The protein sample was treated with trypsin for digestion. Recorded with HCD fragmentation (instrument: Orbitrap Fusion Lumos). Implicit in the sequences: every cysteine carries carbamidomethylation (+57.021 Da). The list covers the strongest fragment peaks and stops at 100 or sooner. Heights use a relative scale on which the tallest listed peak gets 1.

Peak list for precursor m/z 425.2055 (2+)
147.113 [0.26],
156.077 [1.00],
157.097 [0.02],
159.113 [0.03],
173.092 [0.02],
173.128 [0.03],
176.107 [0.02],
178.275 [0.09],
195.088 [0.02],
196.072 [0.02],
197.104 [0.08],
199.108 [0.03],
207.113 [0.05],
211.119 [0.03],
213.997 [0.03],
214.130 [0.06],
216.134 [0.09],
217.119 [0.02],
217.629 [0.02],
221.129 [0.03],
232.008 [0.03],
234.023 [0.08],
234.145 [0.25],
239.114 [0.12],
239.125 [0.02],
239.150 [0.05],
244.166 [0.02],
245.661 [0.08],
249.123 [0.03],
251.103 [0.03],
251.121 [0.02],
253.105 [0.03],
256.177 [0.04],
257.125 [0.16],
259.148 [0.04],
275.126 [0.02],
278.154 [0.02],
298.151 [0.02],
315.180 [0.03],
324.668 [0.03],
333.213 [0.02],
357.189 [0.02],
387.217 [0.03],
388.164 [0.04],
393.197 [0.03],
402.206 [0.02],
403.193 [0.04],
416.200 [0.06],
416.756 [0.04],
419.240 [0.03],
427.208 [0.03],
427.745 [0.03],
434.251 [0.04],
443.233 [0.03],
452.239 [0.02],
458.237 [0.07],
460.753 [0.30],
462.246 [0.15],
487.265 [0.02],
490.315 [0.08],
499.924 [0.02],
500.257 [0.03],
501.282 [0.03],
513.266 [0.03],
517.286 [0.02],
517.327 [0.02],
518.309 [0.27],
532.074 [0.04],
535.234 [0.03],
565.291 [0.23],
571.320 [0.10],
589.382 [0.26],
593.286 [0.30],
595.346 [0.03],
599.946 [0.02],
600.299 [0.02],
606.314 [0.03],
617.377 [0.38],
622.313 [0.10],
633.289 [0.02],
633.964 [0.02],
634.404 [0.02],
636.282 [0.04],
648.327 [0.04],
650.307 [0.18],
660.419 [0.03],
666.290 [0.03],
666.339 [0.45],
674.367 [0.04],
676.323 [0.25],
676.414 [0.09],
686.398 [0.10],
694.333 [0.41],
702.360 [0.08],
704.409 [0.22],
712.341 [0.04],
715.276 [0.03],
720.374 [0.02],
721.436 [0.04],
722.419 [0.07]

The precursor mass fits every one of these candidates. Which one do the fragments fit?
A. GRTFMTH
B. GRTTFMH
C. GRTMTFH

Answer: A

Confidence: 0.95
Ions assigned:
156.08 y1
666.34 a6
694.33 b6
593.29 b5
676.32 b6-H2O
565.29 a5
257.13 y2
462.25 b4
239.11 y2-H2O
197.10 b2-NH3
416.20 prec-H2O^2+
214.13 b2
434.25 a4
636.28 y5
388.16 y3
535.23 y4
315.18 b3
298.15 b3-NH3